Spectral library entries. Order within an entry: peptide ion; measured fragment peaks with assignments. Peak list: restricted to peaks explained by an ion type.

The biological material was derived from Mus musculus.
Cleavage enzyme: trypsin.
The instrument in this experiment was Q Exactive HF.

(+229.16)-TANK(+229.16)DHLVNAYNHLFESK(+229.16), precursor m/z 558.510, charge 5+
1) mz:110.07 int:100 <immonium H>
2) mz:120.08 int:12 <immonium F>
3) mz:136.08 int:21 <immonium Y>
4) mz:214.12 int:3 <VN internal>
5) mz:223.16 int:3 <y(2)-H2O++>
6) mz:230.17 int:36 <cleaved tag>
7) mz:251.15 int:3 <HL internal>
8) mz:252.11 int:3 <NH internal>
9) mz:375.89 int:23 <b(6)+++>
10) mz:376.28 int:20 <y(1)>
11) mz:402.26 int:3 <b(2)>
12) mz:413.58 int:8 <b(7)+++>
13) mz:437.28 int:7 <b(4)++>
14) mz:446.60 int:4 <b(8)+++>
15) mz:463.31 int:20 <y(2)>
16) mz:484.62 int:13 <b(9)+++>
17) mz:494.80 int:85 <b(5)++>
18) mz:508.30 int:12 <b(10)+++>
19) mz:563.33 int:41 <b(6)++>
20) mz:592.35 int:18 <y(3)>
21) mz:619.87 int:8 <b(7)++>
22) mz:669.40 int:5 <b(8)++>
23) mz:726.43 int:6 <b(9)++>
24) mz:739.42 int:33 <y(4)>
25) mz:761.94 int:5 <b(10)++>
26) mz:852.50 int:9 <y(5)>
27) mz:900.50 int:3 <b(12)++>
Confidence: probable, 90%